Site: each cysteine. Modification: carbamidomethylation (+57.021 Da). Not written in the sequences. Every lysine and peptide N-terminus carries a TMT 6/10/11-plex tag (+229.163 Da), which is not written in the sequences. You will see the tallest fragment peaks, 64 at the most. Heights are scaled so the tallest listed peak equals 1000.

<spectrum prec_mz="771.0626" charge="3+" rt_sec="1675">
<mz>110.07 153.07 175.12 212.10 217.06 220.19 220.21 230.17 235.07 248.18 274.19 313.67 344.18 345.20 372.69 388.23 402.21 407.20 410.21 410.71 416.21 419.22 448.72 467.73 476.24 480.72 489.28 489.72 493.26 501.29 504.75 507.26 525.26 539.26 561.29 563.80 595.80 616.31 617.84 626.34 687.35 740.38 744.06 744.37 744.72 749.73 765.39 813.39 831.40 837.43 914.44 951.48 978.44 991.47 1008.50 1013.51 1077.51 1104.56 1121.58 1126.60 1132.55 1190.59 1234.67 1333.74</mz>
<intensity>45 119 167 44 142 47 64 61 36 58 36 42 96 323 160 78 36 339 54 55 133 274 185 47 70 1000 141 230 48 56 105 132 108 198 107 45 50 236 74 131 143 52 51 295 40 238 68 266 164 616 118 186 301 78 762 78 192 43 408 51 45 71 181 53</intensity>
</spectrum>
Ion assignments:
m/z 175.12: y1 +R
m/z 274.19: y2 +V
m/z 388.23: y3 +N
m/z 489.28: y4 +T
m/z 626.34: y5 +H
m/z 313.67: y5++
m/z 740.38: y6 +N
m/z 837.43: y7 +P
m/z 419.22: y7++
m/z 951.48: y8 +N
m/z 476.24: y8++
m/z 1008.50: y9 +G
m/z 504.75: y9++
m/z 1121.58: y10 +L
m/z 561.29: y10++
m/z 1234.67: y11 +L
m/z 617.84: y11++
m/z 1333.74: y12 +V
m/z 345.20: b1 +N[Deamidated]
m/z 501.29: b3 +GV
m/z 616.31: b4 +D
m/z 687.35: b5 +A
m/z 744.37: b6 +G
m/z 831.40: b7 +S
m/z 978.44: b8 +M[Oxidation]
m/z 1077.51: b9 +V
m/z 1190.59: b10 +L
m/z 410.21: y7-H2O++
m/z 410.71: y7-NH3++
m/z 467.73: y8-NH3++
m/z 991.47: y9-NH3
m/z 1104.56: y10-NH3
m/z 813.39: b7-H2O
m/z 914.44: b8-CH4SO
m/z 1013.51: b9-CH4SO
m/z 1126.60: b10-CH4SO
m/z 749.73: prec-CH4SO+++
m/z 765.39: prec-NH3+++
m/z 212.10: int(NP)
m/z 217.06: int(SM[Oxidation]-H2O)
m/z 235.07: int(SM[Oxidation])
m/z 110.07: Imm-H
m/z 230.17: whole tag
Candidate sequences:
- N[Deamidated]GVDAGSM[Oxidation]VLLGNPNHTNVR, probability 0.99
Mods: deamidation on N1 and oxidation on M8
Chemical formula: C93[13C]4H160N29[15N]O33S
Theoretical neutral mass: 2310.1589 Da
Precursor mass error: +3.0 ppm
Share of listed intensity explained: 68%
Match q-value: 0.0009
Observed mass: 2310.166 Da
Order taken from the database: G2-V3

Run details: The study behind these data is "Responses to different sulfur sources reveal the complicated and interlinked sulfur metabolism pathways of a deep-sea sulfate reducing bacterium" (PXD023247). The sample originates from Oceanidesulfovibrio marinus. Sample details: run type: fraction series; strain: CS1; material: cells. Digestion protease: trypsin. The instrument was Q Exactive Plus, and the fragmentation method was HCD.